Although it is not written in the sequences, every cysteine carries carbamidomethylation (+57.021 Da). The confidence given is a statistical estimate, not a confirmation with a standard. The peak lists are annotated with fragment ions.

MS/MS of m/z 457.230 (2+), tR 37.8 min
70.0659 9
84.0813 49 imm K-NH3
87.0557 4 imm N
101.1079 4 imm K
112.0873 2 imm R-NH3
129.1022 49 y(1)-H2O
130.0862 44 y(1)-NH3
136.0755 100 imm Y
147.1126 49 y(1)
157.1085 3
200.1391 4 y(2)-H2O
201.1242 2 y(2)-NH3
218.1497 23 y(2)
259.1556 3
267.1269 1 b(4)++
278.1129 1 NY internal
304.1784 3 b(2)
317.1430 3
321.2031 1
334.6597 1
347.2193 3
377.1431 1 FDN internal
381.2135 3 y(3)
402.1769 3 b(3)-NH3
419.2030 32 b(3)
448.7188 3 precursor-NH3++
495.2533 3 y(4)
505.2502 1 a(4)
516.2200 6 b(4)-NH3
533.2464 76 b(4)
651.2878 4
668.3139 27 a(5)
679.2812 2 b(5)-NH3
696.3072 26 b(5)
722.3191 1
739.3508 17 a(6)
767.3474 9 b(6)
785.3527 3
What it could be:
* RFDNYAK: confident
Mods: none; Formula: C41H60N12O12; Matched intensity: 94%; Organism: Glycine max; Neutral mass: 912.445 Da; Order not fixed by the main ion series: R1-F2

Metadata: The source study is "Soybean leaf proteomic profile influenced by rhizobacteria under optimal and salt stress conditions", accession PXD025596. The analysed material came from Glycine max. Conditions of this sample: material: leaf; setting: growth chamber, vermiculite; time: 28 days after planting. Protease used: trypsin. Source instrument: Q Exactive HF.